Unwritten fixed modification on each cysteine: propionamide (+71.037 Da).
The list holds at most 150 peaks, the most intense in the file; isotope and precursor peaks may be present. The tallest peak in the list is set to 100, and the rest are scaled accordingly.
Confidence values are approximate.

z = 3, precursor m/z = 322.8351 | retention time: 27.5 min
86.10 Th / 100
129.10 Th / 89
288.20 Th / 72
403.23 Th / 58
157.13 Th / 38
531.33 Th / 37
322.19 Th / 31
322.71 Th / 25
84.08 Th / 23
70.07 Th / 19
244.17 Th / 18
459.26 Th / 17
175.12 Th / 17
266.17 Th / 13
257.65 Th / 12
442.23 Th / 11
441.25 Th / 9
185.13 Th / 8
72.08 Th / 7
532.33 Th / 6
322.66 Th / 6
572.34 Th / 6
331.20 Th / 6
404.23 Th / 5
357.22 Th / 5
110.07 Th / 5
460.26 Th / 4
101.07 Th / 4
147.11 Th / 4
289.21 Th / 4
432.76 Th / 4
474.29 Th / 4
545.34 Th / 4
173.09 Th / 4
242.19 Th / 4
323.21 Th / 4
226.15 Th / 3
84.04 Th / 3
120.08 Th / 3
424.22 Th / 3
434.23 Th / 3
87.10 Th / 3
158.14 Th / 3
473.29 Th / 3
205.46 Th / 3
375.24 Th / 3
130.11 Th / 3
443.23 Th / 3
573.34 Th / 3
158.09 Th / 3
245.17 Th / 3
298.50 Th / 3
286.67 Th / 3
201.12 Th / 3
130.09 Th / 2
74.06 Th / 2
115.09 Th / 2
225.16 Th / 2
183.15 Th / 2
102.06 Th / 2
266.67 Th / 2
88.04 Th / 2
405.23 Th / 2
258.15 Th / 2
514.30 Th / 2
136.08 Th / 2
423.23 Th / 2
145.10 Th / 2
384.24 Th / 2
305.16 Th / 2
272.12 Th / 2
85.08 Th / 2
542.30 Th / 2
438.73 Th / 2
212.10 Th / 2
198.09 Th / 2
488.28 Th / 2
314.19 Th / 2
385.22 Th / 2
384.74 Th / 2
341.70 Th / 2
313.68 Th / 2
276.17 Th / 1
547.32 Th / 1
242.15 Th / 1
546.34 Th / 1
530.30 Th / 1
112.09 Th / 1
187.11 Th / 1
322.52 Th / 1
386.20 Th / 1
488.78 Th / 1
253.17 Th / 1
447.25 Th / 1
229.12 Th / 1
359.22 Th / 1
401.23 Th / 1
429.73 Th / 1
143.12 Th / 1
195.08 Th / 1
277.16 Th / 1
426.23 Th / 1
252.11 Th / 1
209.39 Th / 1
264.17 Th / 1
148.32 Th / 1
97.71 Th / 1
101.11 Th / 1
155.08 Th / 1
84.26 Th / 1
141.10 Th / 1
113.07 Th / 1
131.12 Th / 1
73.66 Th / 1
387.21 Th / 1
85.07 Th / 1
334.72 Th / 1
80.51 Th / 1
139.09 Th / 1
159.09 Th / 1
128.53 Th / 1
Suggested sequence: EQHLQSPK
Certainty: 0.85
Mods: none; Theoretical neutral mass: 965.4930 Da; Precursor mass error: -9.9 ppm; Bond coverage: 5 of 7; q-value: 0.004; Source protein: Semaphorin-4A (SEMA4A, Q9H3S1); Residues: 733-740; Stretches of unproven order: E1-H3
Peak annotations:
  70.07 imm(P)
  74.06 y(1)++
  84.04 imm(E-H2O)
  84.08 imm(K-NH3)
  85.08 imm(K-NH3) 13C
  86.10 imm(L/I)
  87.10 imm(L/I) 13C
  101.07 imm(Q)
  101.11 imm(K)
  102.06 a(1)
  110.07 imm(H)
  129.10 y(1)-H2O
  130.09 y(1)-NH3
  130.11 y(1)-H2O 13C
  147.11 y(1)
  198.09 b(3)++
  226.15 y(2)-H2O
  244.17 y(2)
  245.17 y(2) 13C
  286.67 y(5)++
  331.20 y(3)
  441.25 y(4)-H2O
  442.23 y(4)-NH3
  443.23 y(4)-NH3 13C
  459.26 y(4)
  460.26 y(4) 13C
  572.34 y(5)

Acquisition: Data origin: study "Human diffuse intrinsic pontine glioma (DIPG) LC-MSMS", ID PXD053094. The specimen is from Homo sapiens. Sample conditions: material: anti-Flag immunoprecipitate from whole-cell lysate; extract: Flag affinity pull-down, SDS-PAGE gel bands. Digestion: trypsin. Peptides were fragmented with HCD and the spectra were recorded on Q Exactive HF.